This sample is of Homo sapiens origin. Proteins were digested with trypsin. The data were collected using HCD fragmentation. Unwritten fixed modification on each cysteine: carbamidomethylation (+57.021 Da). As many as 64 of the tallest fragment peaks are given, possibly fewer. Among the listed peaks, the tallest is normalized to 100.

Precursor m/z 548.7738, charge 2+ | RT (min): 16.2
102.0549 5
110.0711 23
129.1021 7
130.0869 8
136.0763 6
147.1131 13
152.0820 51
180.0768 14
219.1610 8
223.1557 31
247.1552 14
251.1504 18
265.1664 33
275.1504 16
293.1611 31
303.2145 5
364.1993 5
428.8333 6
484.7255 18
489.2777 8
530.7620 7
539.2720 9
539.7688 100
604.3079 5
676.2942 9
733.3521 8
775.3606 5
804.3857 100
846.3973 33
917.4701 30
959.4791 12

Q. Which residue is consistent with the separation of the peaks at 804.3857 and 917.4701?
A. The spacing comes out at 113.0844. That corresponds to leucine or isoleucine (L/I), residue mass 113.0841.

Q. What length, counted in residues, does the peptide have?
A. Residues: 9.

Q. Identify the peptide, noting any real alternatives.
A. (+42.01)-HIAEDADRK
Posterior probability: 0.99

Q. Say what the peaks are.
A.
mz,ion
102.0549,imm(E)
110.0711,imm(H)
129.1021,y1-H2O
130.0869,y1-NH3
147.1131,y1
152.0820,a1
180.0768,b1
265.1664,a2
275.1504,b2-H2O
293.1611,b2
303.2145,y2
364.1993,b3
489.2777,y4
539.7688,prec-H2O^2+
604.3079,y5
733.3521,y6
804.3857,y7
917.4701,y8

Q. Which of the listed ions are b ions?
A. b1, b2 and b3.

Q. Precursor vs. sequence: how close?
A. The mass error is +2.0 ppm, as the calculated m/z is 548.7727.

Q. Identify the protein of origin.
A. Tropomyosin alpha-1 chain (TPM1, P09493), residues 153 to 161.